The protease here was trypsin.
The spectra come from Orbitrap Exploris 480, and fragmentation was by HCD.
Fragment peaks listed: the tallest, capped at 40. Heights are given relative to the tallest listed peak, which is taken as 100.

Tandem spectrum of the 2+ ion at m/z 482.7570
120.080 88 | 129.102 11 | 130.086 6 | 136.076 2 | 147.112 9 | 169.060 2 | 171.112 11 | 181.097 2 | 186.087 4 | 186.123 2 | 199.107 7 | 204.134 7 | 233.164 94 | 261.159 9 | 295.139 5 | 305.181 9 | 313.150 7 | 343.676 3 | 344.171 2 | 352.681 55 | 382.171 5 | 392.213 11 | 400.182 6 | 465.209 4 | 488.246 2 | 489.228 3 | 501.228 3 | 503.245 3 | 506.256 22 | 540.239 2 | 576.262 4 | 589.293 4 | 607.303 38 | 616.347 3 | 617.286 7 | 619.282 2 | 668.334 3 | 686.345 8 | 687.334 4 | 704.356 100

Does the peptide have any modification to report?
No, nothing to report.

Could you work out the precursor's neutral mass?
963.499 Da [(m/z − 1.00728) × 2].

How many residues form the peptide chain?
A total of 9 residues.

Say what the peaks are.
147.112	y1 +K
204.134	y2 +G
305.181	y3 +T
392.213	y4 +S
506.256	y5 +N
607.303	y6 +T
704.356	y7 +P
352.681	y7^2
261.159	b2 +FI
129.102	y1-H2O
130.086	y1-NH3
186.123	y2-H2O
488.246	y5-H2O
489.228	y5-NH3
589.293	y6-H2O
686.345	y7-H2O
687.334	y7-NH3
343.676	y7-H2O^2
344.171	y7-NH3^2
233.164	a2
171.112	int(PT-CO)
181.097	int(PT-H2O)
199.107	int(PT)
295.139	int(PTN-H2O)
313.150	int(PTN)
400.182	int(PTNS)
501.228	int(PTNST)
120.080	F immonium

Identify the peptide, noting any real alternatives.
FIPTNSTGK
Certainty: 99%

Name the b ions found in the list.
b2.

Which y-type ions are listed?
y1, y2, y3, y4, y5, y6 and y7.